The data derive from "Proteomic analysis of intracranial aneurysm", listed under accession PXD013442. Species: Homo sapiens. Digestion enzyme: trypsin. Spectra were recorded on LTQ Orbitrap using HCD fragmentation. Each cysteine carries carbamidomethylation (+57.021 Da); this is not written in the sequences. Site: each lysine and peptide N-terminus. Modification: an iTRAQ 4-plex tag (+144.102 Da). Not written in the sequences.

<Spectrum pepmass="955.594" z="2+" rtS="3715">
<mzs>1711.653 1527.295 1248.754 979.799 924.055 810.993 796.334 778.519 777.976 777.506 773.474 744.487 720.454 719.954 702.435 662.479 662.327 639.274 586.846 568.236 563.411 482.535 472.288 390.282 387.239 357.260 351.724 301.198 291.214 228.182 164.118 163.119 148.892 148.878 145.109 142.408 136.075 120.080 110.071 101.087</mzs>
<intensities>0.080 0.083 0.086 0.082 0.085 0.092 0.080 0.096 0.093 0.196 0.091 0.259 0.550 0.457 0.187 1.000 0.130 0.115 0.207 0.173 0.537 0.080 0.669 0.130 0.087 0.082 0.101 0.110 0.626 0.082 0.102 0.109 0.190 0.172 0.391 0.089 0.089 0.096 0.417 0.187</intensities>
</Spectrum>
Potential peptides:
  LVDKFLEDVKK, probability 99%
Modified residues: only the fixed ones | Calculated mass: 1909.1736 Da | Share of listed intensity explained: 57% | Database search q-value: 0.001 | Organism: Homo sapiens | Measured neutral mass: 1909.173 Da | Order not fixed by the main ion series: L1-V2, F5-E7
Annotation:
- 662.479: y3
- 472.288: b3
- 291.214: y1
- 720.454: y8++ isotope
- 563.411: y2
- 719.954: y8++
- 145.109: cleaved tag
- 744.487: b4
- 777.506: y4
- 120.080: immonium F
- 357.260: b2